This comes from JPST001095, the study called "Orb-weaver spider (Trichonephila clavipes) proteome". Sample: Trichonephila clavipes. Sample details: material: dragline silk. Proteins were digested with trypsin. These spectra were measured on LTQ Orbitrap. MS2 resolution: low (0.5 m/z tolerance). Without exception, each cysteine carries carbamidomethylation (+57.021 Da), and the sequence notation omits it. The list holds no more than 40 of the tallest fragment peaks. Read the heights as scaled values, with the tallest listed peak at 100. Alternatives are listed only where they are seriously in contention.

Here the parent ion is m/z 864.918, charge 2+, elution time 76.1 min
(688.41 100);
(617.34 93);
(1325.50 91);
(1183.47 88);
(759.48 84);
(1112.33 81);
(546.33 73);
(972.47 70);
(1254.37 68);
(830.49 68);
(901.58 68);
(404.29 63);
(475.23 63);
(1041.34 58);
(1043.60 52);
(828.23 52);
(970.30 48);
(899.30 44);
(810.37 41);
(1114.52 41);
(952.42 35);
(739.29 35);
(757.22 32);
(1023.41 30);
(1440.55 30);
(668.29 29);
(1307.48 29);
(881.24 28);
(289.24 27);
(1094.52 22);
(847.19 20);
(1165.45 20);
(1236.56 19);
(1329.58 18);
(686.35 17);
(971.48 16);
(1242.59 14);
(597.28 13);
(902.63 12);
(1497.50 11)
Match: GRGLGGDSGAAAAAAAADGGR, 0.90
Calculated mass: 1727.8299 Da
Share of listed intensity explained: 89%
Precursor neutral mass: 1727.821 Da
Residues whose order the peaks leave open: G1-G9, G20-R21
Fragment ions:
y8	688.41
y7	617.34
b17	1325.50
b15	1183.47
y9	759.48
b14	1112.33
y6	546.33
y12	972.47
b16	1254.37
y10	830.49
y11	901.58
y4	404.29
y5	475.23
b13	1041.34
b10	828.23
b12	970.30
b11	899.30
b10-H2O	810.37
b12-H2O	952.42
b9-H2O	739.29
b9	757.22
b13-H2O	1023.41
b18	1440.55
b17-H2O	1307.48
b11-H2O	881.24
y3	289.24
b14-H2O	1094.52
b15-H2O	1165.45
b16-H2O	1236.56
b12 isotope	971.48
y11 isotope	902.63
b19	1497.50